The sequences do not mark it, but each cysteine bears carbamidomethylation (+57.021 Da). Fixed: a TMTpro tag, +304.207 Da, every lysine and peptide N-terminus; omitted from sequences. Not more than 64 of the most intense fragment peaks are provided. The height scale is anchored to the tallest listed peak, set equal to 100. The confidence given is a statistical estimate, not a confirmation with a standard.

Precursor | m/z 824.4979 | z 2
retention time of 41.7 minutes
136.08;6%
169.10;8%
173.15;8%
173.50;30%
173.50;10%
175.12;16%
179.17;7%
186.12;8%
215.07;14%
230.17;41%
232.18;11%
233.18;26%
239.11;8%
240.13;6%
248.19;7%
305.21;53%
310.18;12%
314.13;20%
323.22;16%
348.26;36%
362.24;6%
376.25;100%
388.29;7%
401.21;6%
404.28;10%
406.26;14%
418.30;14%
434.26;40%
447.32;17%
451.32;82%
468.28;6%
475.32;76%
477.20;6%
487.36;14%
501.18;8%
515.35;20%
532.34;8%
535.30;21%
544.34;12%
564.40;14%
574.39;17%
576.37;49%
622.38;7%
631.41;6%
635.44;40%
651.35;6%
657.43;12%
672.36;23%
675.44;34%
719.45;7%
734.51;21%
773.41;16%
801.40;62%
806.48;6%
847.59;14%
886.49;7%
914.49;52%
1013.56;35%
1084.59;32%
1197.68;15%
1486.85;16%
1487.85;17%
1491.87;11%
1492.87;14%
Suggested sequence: ETHEIVALK (prob. 80%); ETHEIVAIK (prob. 20%)
These differ only by I and L, which have the same mass.
Observed mass: 1646.981 Da
Ions assigned for the leading candidate: cleaved tag at 305.21; b4++ at 401.21; a1 at 406.26; b1 at 434.26; y1 at 451.32; b2 at 535.30; y2 at 564.40; y3 at 635.44; b3 at 672.36; y4 at 734.51; a4 at 773.41; b4 at 801.40; y5 at 847.59; a5 at 886.49; b5 at 914.49; b6 at 1013.56; b7 at 1084.59; b8 at 1197.68

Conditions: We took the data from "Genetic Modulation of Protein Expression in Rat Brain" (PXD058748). The sample was obtained from Rattus norvegicus. Peptides were generated by digestion with trypsin. Mass spectrometer: Orbitrap Fusion. Fragmentation method: HCD.